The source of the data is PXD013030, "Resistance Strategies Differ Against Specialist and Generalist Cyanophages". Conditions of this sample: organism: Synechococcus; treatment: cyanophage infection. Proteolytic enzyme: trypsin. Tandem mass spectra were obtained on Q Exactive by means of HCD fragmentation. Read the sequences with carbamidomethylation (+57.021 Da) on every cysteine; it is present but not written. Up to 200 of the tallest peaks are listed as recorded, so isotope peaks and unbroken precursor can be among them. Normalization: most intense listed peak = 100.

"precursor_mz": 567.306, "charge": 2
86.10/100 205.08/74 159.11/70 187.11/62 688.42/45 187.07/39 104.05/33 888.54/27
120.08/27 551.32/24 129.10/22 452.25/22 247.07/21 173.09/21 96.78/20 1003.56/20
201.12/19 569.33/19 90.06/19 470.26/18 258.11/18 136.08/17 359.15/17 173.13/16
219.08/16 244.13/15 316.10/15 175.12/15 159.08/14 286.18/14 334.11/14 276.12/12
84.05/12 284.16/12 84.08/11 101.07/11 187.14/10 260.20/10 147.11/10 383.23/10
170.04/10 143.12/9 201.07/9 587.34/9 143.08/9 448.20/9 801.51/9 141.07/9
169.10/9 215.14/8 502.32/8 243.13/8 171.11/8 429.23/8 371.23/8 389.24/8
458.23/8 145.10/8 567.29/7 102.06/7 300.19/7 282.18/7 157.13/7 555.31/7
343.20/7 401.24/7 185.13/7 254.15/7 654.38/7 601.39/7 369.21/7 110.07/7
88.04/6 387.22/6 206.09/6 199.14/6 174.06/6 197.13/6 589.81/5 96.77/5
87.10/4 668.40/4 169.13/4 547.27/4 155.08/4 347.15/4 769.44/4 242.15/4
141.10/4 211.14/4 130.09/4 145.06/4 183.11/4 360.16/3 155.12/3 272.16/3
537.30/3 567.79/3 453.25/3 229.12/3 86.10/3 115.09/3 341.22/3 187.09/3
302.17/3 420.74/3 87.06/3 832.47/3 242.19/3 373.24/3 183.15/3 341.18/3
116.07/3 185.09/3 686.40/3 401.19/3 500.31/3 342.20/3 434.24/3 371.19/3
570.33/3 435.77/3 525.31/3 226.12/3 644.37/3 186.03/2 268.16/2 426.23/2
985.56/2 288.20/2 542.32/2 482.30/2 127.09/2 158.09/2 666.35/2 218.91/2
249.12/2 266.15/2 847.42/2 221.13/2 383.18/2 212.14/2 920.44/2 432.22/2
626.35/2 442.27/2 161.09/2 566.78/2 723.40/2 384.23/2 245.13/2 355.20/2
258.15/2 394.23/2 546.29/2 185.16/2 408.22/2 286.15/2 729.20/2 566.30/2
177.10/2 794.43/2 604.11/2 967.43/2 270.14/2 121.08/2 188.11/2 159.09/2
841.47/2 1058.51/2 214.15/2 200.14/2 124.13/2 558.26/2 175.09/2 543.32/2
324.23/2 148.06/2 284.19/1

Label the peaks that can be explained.
| m/z | ion |
|---|---|
| 88.04 | immonium D |
| 90.06 | y1 |
| 159.11 | a2 |
| 169.10 | b2-H2O |
| 187.07 | y2-H2O |
| 187.11 | b2 |
| 188.11 | b2 13C |
| 205.08 | y2 |
| 206.09 | y2 13C |
| 226.12 | int TAA-H2O |
| 244.13 | int TAA |
| 245.13 | int TAA 13C |
| 254.15 | int VTA-H2O |
| 258.11 | y3-H2O |
| 268.16 | b3-H2O |
| 272.16 | int VTA |
| 276.12 | y3 |
| 282.18 | int VVT-H2O |
| 284.16 | int VTT-H2O |
| 286.18 | b3 |
| 300.19 | int VVT |
| 302.17 | int VTT |
| 343.20 | int VTAA |
| 347.15 | y4 |
| 359.15 | int TAAD |
| 360.16 | int TAAD 13C |
| 369.21 | b4-H2O |
| 371.23 | int VVTA |
| 387.22 | b4 |
| 401.24 | int VVTT |
| 448.20 | y5 |
| 470.26 | b5-H2O |
| 547.27 | y6 |
| 569.33 | b6-H2O |
| 570.33 | b6-H2O 13C |
| 587.34 | b6 |
| 668.40 | b7-H2O |
| 686.40 | b7 |
| 769.44 | b8-H2O |

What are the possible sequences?
SVVTTVVTAADA, 99%